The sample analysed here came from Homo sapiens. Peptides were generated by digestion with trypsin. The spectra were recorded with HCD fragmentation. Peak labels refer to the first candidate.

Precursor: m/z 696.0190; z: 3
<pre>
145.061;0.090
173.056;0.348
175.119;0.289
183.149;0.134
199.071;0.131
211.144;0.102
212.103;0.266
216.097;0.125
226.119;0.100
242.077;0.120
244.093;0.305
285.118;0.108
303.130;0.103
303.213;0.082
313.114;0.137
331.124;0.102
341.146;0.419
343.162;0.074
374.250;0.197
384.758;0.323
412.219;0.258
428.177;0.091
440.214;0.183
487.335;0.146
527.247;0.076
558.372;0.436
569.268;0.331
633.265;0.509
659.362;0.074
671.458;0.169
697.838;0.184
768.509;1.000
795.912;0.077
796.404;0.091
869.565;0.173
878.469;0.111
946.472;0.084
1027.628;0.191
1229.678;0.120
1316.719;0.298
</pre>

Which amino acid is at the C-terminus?
R, that is, arginine.

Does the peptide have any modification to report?
Yes, it has deamidation on N1.

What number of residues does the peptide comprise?
Number of residues: 21.

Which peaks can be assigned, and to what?
768.509: y7, 558.372: y5, 341.146: int. PNE, 173.056: b2, 384.758: y7++, 244.093: b3, 1316.719: y13, 175.119: y1, 212.103: int. PN, 374.250: y3, 1027.628: y10, 440.214: int. PNEV, 869.565: y8, 671.458: y6, 487.335: y4, 313.114: b4-H2O, 183.149: int. PL-CO, 216.097: a3, 1229.678: y12, 878.469: y17++, 303.130: a4, 211.144: int. PL, 331.124: b4, 428.177: b5, 145.061: a2, 303.213: y2, 527.247: int. PNEVS, 343.162: int. NEV

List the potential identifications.
N(+0.98)GASPNEVSSDGTTPLAIAKR, firm

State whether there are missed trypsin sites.
1 left uncut: after K20.

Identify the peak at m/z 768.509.
m/z 768.509 is labelled y7, which refers to the last 7 residues (PLAIAKR), charge 1+.

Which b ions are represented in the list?
b2, b3, b4 and b5.

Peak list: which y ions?
y1, y2, y3, y4, y5, y6, y7, y8, y10, y12, y13 and y17.